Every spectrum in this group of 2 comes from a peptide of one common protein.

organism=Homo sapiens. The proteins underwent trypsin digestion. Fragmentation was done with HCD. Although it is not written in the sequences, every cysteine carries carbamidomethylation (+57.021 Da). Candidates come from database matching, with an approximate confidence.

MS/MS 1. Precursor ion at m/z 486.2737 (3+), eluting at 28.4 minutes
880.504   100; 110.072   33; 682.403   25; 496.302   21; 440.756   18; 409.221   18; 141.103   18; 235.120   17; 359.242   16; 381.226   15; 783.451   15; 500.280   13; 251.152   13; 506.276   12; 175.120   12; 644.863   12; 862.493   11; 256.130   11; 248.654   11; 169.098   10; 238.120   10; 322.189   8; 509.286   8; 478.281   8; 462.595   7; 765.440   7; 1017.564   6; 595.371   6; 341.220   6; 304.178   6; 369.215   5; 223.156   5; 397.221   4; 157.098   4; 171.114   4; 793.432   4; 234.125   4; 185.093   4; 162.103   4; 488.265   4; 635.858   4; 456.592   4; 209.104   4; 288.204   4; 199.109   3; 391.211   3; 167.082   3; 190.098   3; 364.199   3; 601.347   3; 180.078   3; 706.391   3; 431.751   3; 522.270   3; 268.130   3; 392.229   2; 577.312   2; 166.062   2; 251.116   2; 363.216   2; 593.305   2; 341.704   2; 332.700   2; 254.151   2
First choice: APSALHPTSVHALR 0.99
Explained peaks: imm H (110.07); a2+ (141.10); PS-CO internal (157.10); PS-H2O internal (167.08); b2+ (169.10); PT-CO internal (171.11); y1+ (175.12); PS internal (185.09); PT internal (199.11); HA internal (209.10); LH-CO internal (223.16); HP internal (235.12); b3-H2O+ (238.12); y4++ (248.65); LH internal (251.15); b3+ (256.13); y2+ (288.20); ALH internal (322.19); y6-H2O++ (332.70); y6++ (341.70); y3+ (359.24); PSAL internal (369.22); y7++ (392.23); SALH internal (409.22); y8-H2O++ (431.75); y8++ (440.76); y13+++ (462.60); y4+ (496.30); y9-H2O++ (500.28); PSALH internal (506.28); y9++ (509.29); PTSVH internal (522.27); b6+ (577.31); PTSVHA internal (593.31); y5+ (595.37); y11++ (601.35); y12-H2O++ (635.86); y12++ (644.86); y6+ (682.40); y7-H2O+ (765.44); y7+ (783.45); y8-H2O+ (862.49); y8+ (880.50); y9+ (1017.56)

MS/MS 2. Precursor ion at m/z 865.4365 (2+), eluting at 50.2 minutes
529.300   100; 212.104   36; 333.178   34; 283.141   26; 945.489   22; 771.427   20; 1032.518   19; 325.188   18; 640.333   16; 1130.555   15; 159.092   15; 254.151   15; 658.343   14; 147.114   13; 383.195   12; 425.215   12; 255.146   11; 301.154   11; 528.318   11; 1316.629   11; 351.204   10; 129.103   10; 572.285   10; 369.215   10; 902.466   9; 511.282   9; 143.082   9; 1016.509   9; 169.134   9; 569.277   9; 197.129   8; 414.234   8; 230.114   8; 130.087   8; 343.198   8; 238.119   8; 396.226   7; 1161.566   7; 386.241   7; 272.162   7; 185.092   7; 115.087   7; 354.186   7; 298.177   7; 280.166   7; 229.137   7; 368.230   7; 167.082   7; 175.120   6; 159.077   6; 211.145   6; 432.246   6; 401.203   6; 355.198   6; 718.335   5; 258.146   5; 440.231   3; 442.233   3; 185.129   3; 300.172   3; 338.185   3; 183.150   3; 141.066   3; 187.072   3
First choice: AASALWNNMLEPVGQ(deam)K 0.99
Explained peaks: a2+ (115.09); y1-H2O+ (129.10); y1-NH3+ (130.09); AS-H2O internal (141.07); b2+ (143.08); y1+ (147.11); AS internal (159.08); imm W (159.09); PV-CO internal (169.13); AL internal (185.13); GQ(deam) internal (187.07); PV internal (197.13); b3-H2O+ (212.10); b3+ (230.11); PVG internal (254.15); y2-H2O+ (258.15); SAL internal (272.16); b4-H2O+ (283.14); LW internal (300.17); b4+ (301.15); y3+ (333.18); ASAL internal (343.20); EPVG internal (383.20); a5+ (386.24); b5-H2O+ (396.23); b5+ (414.23); y4+ (432.25); y5+ (529.30); y6-H2O+ (640.33); y6+ (658.34); y7+ (771.43); y8+ (902.47); y9+ (1016.51); y10+ (1130.56); y11+ (1316.63)

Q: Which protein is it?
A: Phospholipase B1, membrane-associated (PLB1, Q6P1J6).

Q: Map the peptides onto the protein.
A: AASALWNNMLEPVGQK (664-679), APSALHPTSVHALR (721-734).

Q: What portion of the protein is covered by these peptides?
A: covered=30; length=1458 residues; coverage=2%